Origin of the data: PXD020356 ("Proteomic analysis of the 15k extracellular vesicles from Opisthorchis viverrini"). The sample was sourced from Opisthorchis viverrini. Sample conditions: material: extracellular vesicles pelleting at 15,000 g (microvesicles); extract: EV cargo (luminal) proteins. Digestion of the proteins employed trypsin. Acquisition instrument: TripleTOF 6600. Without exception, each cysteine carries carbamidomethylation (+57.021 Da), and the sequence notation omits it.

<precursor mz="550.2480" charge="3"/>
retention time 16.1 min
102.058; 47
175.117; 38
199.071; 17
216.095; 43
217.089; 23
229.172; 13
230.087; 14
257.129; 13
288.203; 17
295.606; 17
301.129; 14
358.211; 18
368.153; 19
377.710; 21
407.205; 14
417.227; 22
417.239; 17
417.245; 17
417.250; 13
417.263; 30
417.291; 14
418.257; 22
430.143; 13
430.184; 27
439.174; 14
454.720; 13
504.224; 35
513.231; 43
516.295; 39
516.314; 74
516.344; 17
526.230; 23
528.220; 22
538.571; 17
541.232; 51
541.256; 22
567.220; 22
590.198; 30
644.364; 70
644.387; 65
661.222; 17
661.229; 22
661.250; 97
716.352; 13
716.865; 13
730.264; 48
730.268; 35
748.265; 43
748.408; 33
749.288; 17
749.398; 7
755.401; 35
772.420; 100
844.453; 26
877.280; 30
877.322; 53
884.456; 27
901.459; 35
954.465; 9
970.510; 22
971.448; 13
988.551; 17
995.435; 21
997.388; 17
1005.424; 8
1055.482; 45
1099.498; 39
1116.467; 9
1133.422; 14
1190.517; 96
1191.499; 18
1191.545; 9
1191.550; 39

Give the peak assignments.
175.117: y1 +R; 288.203: y2 +L; 417.245: y3 +E; 516.314: y4 +V; 644.364: y5 +Q; 772.420: y6 +Q; 901.459: y7 +E; 301.129: b2 +HY; 590.198: b4 +EC; 295.606: b4++; 661.250: b5 +A; 748.265: b6 +S; 877.322: b7 +E; 1133.422: b9 +QQ; 567.220: b9++; 755.401: y6-NH3; 377.710: y6-H2O++; 884.456: y7-NH3; 970.510: y8-H2O; 730.264: b6-H2O

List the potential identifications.
HYECASEQQVELR
Confidence: firm, 99%
Alternatives: none close